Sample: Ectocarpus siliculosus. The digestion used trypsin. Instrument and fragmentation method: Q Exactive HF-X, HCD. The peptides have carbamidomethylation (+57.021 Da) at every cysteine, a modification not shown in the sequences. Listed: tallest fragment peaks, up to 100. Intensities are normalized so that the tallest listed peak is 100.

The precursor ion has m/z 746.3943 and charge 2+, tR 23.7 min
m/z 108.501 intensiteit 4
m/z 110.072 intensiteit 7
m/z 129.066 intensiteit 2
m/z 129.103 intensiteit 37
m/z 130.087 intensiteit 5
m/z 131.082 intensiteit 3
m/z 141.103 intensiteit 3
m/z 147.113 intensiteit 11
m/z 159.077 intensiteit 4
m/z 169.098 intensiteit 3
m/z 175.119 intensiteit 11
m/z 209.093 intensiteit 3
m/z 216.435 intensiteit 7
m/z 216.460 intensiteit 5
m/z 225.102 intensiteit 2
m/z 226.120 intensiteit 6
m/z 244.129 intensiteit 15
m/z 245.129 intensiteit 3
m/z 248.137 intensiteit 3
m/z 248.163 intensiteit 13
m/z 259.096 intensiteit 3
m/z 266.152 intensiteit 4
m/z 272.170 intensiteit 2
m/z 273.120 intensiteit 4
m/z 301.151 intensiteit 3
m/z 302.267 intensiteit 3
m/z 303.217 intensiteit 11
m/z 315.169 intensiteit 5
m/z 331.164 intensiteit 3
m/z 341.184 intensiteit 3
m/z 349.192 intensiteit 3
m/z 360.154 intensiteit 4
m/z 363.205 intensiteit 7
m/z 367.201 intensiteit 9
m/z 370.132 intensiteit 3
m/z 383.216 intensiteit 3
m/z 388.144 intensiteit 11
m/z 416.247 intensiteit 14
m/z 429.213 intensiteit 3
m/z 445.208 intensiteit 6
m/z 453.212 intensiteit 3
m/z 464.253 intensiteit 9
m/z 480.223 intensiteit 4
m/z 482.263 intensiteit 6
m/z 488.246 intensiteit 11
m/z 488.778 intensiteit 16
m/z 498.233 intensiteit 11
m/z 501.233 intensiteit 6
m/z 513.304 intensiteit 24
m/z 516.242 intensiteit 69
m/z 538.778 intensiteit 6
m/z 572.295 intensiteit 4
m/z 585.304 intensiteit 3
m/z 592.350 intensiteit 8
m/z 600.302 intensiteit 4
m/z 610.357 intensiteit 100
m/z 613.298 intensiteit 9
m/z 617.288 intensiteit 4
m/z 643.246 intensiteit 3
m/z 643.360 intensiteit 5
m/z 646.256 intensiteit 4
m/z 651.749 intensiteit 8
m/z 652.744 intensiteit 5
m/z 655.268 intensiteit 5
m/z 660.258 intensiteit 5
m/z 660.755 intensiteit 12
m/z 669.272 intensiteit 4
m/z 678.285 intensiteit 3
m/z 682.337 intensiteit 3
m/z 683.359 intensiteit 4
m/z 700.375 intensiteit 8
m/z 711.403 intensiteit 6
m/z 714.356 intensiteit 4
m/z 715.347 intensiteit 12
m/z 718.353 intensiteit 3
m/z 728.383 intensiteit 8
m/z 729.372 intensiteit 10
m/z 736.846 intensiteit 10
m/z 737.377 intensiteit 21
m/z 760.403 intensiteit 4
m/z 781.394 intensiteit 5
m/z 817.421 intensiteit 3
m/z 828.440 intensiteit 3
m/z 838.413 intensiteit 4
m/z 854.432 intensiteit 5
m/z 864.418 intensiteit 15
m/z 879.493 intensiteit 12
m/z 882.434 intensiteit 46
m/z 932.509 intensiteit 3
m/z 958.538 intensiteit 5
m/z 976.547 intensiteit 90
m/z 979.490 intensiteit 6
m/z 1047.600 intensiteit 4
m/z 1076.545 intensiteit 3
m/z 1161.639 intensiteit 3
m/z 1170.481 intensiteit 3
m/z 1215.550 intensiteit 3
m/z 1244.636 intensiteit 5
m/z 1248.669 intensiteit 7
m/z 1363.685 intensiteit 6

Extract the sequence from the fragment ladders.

Converting the precursor at m/z 746.3943 (2+) to neutral mass gives 1490.774 Da.

For the y series, read from the C-terminus and start from water plus a proton (19.018):
y1 147.113: +128.095 = K
y2 248.163: +101.050 = T
y4 416.247: +168.084 = a gap that may be A + P (this step gives no order)
y5 513.304: +97.057 = P
y6 610.357: +97.053 = P
y7 711.403: +101.046 = T
y9 879.493: +168.090 = a gap that may be A + P (this step gives no order)
y10 976.547: +97.054 = P
y11 1047.600: +71.053 = A
y? 1161.639: +114.039 = a mass that would fit N, or G + G
y? 1248.669: +87.030 = S
y? 1363.685: +115.016 = D
From the last y ion up to MH+: 128.10 = K

b-ion series, N-terminus onward, starting at 1.007 (a proton):
b2 244.129: +243.122 = a gap that may be D + K, or R + S (this step gives no order)
b3 331.164: +87.035 = S
b? 445.208: +114.044 = a mass that would fit N, or G + G
b? 516.242: +71.034 = A
b? 613.298: +97.056 = P
b? 781.394: +168.096 = a gap that may be A + P (this step gives no order)
b? 882.434: +101.040 = T
b? 979.490: +97.056 = P
b? 1076.545: +97.055 = P
b? 1244.636: +168.091 = a gap that may be A + P (this step gives no order)
Last b ion to MH+ minus water: 229.13 = a gap that may be K + T (this step gives no order)

Together the steps give KDS[114.044]AP[168.096]TPP[168.091]TK, with each open stretch written as its mass.

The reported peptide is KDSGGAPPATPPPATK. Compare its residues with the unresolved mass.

Gap 114.044 -> GG (114.043)
Gap 168.096 -> PA (168.090)
Gap 168.091 -> PA (168.090)
The peptide's calculated mass is 1490.773 Da.

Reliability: 99%
Fragment annotation: 129.07 GA internal, 129.10 y1-H2O, 130.09 y1-NH3, 141.10 AP-CO internal, 147.11 y1, 169.10 AP internal, 226.12 b2-H2O, 244.13 b2, 248.16 y2, 266.15 APP internal, 273.12 SGGA internal, 331.16 b3, 363.21 PPPA internal, 367.20 PPAT internal, 383.22 y8-NH3++, 416.25 y4, 445.21 b5, 464.25 PPATP internal, 488.25 a6, 488.78 y10++, 498.23 b6-H2O, 513.30 y5, 516.24 b6, 538.78 b12++, 585.30 a7, 592.35 y6-H2O, 610.36 y6, 613.30 b7, 682.34 y15++, 711.40 y7, 737.38 precursor-H2O++, 781.39 b9, 864.42 b10-H2O, 879.49 y9, 882.43 b10, 958.54 y10-H2O, 976.55 y10, 979.49 b11, 1047.60 y11, 1076.55 b12, 1161.64 y13, 1244.64 b14, 1248.67 y14, 1363.69 y15